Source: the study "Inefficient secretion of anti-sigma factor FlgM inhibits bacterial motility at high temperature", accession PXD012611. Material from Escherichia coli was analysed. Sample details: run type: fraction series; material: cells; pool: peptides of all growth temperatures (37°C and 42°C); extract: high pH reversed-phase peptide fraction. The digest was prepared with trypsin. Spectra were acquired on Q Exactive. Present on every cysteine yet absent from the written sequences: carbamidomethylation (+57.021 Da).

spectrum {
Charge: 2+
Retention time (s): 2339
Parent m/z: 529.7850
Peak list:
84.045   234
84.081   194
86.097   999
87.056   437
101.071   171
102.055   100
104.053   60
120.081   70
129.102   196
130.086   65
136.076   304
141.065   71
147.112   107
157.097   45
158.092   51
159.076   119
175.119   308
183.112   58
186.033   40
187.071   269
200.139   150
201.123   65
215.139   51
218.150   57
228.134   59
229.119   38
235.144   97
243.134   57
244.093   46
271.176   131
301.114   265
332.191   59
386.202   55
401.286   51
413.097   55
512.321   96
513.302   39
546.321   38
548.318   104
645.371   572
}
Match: GENLPPLYR
Match confidence: 99%
Modified residues: none | Elemental formula: C48H75N13O14 | Monoisotopic mass: 1057.5556 Da | Mass error: -0.2 ppm | Intensity explained: 67% | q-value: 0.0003 | From protein: Ribosomal RNA large subunit methyltransferase F (rlmF, Q8X7W6) | Protein positions: 257-265 | Species: Escherichia coli
Assigned peaks: 175.119 y1, 548.318 y4, 645.371 y5, 187.071 b2, 301.114 b3, 158.092 y1-NH3, 159.076 a2, 200.139 int NL-CO, 228.134 int NL, 244.093 int EN, 84.045 immonium E-H2O, 86.097 immonium L/I, 87.056 immonium N, 102.055 immonium E, 136.076 immonium Y